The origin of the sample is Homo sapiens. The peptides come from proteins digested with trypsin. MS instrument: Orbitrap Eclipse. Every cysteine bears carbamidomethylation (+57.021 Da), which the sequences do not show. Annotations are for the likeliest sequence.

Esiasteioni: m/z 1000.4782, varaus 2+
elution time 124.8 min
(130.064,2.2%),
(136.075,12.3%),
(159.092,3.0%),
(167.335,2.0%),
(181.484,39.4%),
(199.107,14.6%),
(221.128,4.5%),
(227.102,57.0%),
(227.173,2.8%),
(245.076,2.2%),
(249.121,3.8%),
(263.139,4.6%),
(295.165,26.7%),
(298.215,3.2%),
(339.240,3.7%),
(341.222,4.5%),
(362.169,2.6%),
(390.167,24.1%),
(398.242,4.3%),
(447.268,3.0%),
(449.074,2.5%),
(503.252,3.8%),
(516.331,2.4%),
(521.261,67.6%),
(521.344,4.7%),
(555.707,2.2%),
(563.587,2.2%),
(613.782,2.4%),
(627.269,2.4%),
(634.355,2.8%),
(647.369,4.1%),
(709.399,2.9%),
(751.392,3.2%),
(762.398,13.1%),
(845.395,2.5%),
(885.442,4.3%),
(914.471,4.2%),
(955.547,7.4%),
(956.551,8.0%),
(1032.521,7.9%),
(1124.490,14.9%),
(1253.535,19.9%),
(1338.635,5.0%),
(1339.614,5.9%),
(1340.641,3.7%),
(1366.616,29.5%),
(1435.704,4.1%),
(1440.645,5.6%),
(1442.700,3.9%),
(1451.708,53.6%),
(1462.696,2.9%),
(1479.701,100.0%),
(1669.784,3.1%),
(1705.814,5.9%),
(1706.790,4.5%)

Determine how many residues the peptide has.
The peptide is 16 residues long.

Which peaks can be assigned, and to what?
295.165 y2, 521.261 y4, 516.331 b4, 647.369 b5, 762.398 b6, 1124.490 b9, 1253.535 b10, 627.269 b10^2, 1366.616 b11, 1479.701 b12, 1705.814 b14, 503.252 y4-18, 1451.708 a12, 199.107 internal PE-28, 227.102 internal PE, 245.076 internal DE, 390.167 internal PEY, 136.075 imm(Y)

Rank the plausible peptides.
RVFIMDSCDELIPEYL 99%